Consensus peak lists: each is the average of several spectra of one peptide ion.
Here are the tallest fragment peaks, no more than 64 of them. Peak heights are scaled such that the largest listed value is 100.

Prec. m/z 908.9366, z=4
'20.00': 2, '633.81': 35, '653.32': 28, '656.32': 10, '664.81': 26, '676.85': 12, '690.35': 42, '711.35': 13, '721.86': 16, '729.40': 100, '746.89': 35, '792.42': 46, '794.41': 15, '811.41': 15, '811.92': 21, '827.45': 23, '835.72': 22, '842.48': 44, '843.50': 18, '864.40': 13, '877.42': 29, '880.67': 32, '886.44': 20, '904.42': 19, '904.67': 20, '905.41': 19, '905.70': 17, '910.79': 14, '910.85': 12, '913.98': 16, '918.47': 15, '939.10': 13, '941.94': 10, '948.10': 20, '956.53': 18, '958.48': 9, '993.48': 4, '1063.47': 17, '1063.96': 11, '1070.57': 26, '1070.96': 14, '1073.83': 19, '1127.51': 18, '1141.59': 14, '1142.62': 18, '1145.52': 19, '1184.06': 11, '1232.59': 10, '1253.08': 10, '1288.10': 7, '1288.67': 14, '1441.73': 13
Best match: DGLKPAESMISHIIEMEEDYINTSHPSFIGGSK
Reliability: 90%
Mods: none
Formula: C158H246N40O54S2
Residues whose order the peaks leave open: D1-K4, P5-E7, S8-I10, S11-H12, M16-D19, Y20-H25, P26-K33
Identified fragments:
| m/z | ion |
|---|---|
| 633.81 | b_12 2+ |
| 690.35 | b_13 2+ |
| 711.35 | b_7 |
| 746.89 | b_14 2+ |
| 792.42 | y_8 |
| 811.41 | b_15 2+ |
| 811.92 | b_15 2+ isotope |
| 864.40 | y_23 3+ |
| 904.42 | precursor-H2O 4+ |
| 904.67 | precursor-NH3 4+ |
| 1063.47 | b_19 2+ |
| 1063.96 | b_19 2+ isotope |
| 1070.96 | y_19 2+ |
| 1073.83 | y_29 3+ |
| 1127.51 | y_20 2+ |
| 1184.06 | y_21 2+ |

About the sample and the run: The sample was prepared from Zea mays. Spectra were acquired by CID fragmentation.